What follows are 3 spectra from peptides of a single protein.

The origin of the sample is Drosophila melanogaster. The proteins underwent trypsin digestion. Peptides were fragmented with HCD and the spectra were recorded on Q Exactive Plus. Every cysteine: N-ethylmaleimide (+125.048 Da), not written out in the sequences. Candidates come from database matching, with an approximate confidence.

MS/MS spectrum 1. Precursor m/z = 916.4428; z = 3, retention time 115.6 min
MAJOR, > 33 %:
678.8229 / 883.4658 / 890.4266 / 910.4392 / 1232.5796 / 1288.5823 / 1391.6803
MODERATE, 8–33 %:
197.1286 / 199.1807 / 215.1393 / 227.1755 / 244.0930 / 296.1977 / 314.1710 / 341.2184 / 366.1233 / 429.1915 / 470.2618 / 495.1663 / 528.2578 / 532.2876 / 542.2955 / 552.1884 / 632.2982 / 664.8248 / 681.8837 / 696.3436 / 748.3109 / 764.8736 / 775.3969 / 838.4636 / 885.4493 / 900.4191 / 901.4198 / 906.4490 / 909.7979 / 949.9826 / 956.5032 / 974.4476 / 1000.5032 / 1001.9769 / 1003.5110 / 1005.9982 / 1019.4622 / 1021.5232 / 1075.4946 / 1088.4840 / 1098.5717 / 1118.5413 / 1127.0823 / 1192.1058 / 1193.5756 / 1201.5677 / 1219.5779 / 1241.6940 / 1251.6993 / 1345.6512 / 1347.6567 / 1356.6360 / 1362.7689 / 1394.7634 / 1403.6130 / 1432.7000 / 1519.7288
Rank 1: CHEGPVTGLSLHPTGDYLLSTSSDK[+8.0142] 99%
Identified fragments: 632.30 y_6 | 1021.52 y_9 +YLL | 1193.58 y_11 +GD | 1391.68 y_13 +PT | 696.34 y_13++ | 764.87 y_14++ +H | 949.98 y_18++ | 1000.50 y_19++ +T | 1098.57 y_21++ +PV | 1127.08 y_22++ +G | 366.12 b_2 +CH | 495.17 b_3 +E | 552.19 b_4 +G | 748.31 b_6 +PV | 1019.46 b_9 +TGL | 1219.58 b_11 +SL | 1356.64 b_12 +H | 678.82 b_12++ | 1001.98 b_18++ | 1003.51 y_9-H2O | 1118.54 y_10-H2O | 1088.48 b_10-H2O | 1201.57 b_11-H2O | 910.44 p-H2O+++ | 197.13 internal PV | 199.18 internal LL-CO | 227.18 internal LL

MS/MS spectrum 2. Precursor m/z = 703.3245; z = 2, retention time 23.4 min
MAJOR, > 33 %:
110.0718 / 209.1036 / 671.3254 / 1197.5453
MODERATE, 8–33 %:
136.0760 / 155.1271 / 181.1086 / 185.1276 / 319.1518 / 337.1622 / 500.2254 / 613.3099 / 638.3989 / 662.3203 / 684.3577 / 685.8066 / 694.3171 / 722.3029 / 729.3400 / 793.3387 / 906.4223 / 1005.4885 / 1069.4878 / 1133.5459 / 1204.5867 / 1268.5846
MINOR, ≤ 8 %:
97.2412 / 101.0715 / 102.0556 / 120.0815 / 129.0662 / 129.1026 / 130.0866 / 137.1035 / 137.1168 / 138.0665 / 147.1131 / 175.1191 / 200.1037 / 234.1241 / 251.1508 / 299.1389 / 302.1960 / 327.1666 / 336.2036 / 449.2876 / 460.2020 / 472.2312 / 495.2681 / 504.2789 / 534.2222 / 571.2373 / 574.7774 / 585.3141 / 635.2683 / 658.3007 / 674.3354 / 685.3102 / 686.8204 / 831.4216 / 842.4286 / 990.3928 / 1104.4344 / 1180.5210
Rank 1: HAQYLASTSM[+15.9949]DR[+10.0083] 99%
Identified fragments: 185.13 y_1 +R[+10.0083] | 534.22 y_4 +SM[+15.9949]D | 635.27 y_5 +T | 722.30 y_6 +S | 793.34 y_7 +A | 906.42 y_8 +L | 1069.49 y_9 +Y | 1197.55 y_10 +Q | 1268.58 y_11 +A | 209.10 b_2 +HA | 337.16 b_3 +Q | 500.23 b_4 +Y | 613.31 b_5 +L | 658.30 y_6-CH4SO | 729.34 y_7-CH4SO | 842.43 y_8-CH4SO | 1005.49 y_9-CH4SO | 1133.55 y_10-CH4SO | 1180.52 y_10-NH3 | 1204.59 y_11-CH4SO | 319.15 b_3-H2O | 181.11 a_2 | 472.23 a_4 | 585.31 a_5 | 671.33 p-CH4SO++ | 694.32 p-H2O++ | 200.10 internal AQ | 101.07 imm Q | 110.07 imm H | 136.08 imm Y

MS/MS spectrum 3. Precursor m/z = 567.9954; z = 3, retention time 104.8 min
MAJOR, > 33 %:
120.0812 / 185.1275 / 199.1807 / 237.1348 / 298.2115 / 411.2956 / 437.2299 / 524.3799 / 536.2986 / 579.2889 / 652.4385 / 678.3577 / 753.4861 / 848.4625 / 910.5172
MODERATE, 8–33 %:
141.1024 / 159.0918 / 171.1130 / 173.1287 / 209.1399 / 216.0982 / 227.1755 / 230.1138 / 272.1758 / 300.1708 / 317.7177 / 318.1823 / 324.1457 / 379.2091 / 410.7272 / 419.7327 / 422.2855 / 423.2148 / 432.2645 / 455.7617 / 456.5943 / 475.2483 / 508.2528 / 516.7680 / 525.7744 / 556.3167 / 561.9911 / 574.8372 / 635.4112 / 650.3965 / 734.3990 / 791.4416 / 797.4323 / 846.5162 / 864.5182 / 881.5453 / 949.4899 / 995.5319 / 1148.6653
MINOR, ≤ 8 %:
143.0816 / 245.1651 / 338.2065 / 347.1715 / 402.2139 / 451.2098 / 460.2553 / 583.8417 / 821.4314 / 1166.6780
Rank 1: IWHVPTSQTQLLLR[+10.0083] 99%
Identified fragments: 185.13 y_1 +R[+10.0083] | 298.21 y_2 +L | 411.30 y_3 +L | 524.38 y_4 +L | 652.44 y_5 +Q | 753.49 y_6 +T | 881.55 y_7 +Q | 1166.68 y_10 +PTS | 583.84 y_10++ | 300.17 b_2 +IW | 437.23 b_3 +H | 536.30 b_4 +V | 734.40 b_6 +PT | 821.43 b_7 +S | 949.49 b_8 +Q | 475.25 b_8++ | 525.77 b_9++ +T | 635.41 y_5-NH3 | 864.52 y_7-NH3 | 1148.67 y_10-H2O | 574.84 y_10-H2O++ | 402.21 b_7-H2O++ | 516.77 b_9-H2O++ | 272.18 a_2 | 561.99 p-H2O+++ | 199.18 internal LL-CO | 209.14 internal HV-CO | 216.10 internal SQ | 227.18 internal LL | 230.11 internal QT | 237.13 internal HV | 324.15 internal WH | 423.21 internal WHV | 159.09 imm W

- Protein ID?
  Pre-mRNA-processing factor 19 (Prp19, Q7KLW9).

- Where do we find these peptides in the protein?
  IWHVPTSQTQLLLR (291-304), CHEGPVTGLSLHPTGDYLLSTSSDK (305-329), HAQYLASTSMDR (486-497).

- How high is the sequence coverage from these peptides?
  Coverage: 51 of 505 residues, 10%.